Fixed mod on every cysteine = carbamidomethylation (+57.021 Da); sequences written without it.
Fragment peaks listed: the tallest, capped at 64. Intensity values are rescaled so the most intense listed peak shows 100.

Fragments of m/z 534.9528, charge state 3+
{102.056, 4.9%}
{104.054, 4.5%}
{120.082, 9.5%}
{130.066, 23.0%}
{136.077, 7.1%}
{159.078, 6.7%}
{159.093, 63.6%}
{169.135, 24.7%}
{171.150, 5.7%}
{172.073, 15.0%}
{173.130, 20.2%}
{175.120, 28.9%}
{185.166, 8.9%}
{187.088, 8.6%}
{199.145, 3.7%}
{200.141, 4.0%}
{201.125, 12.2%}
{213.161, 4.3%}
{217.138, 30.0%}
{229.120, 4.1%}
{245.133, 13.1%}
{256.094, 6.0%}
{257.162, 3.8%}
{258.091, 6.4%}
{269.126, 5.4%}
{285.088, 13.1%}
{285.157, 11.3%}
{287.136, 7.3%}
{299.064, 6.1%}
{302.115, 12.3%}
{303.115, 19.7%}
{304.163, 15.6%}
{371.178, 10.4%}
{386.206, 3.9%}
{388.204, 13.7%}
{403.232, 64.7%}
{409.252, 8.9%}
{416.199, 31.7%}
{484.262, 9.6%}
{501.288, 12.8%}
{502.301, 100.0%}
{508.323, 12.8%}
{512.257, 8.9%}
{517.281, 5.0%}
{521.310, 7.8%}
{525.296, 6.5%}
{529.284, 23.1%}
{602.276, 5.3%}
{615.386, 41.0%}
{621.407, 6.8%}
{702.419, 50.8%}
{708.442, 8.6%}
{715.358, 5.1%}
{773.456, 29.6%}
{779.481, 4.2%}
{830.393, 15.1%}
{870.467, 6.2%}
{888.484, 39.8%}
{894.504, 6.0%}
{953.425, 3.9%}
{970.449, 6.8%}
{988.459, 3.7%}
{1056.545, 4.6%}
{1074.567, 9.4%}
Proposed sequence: IMGNIWDASLVVER [99%]
Theoretical neutral mass: 1601.8236 Da
Bonds covered: 11 of 13
Neutral mass: 1601.837 Da
Identified fragments: 175.120 [y1], 304.163 [y2], 403.232 [y3], 502.301 [y4], 615.386 [y5], 702.419 [y6], 773.456 [y7], 888.484 [y8], 1074.567 [y9], 245.133 [b2], 416.199 [b4], 529.284 [b5], 715.358 [b6], 830.393 [b7], 988.459 [b9], 287.136 [y2-NH3], 386.206 [y3-NH3], 870.467 [y8-H2O], 1056.545 [y9-H2O], 512.257 [b5-NH3], 970.449 [b9-H2O], 217.138 [a2], 388.204 [a4], 501.288 [a5], 159.078 [internal-AS], 171.150 [internal-VV-CO], 172.073 [internal-GN], 173.130 [internal-SL-CO], 185.166 [internal-LV-CO], 199.145 [internal-VV], 201.125 [internal-SL], 213.161 [internal-LV], 229.120 [internal-VE], 285.157 [internal-GNI], 302.115 [internal-WD], 303.115 [internal-MGN], 102.056 [imm E], 104.054 [imm M], 159.093 [imm W]

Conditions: Sample source (organism): Homo sapiens. Protein digestion was performed with trypsin. Fragmentation | HCD.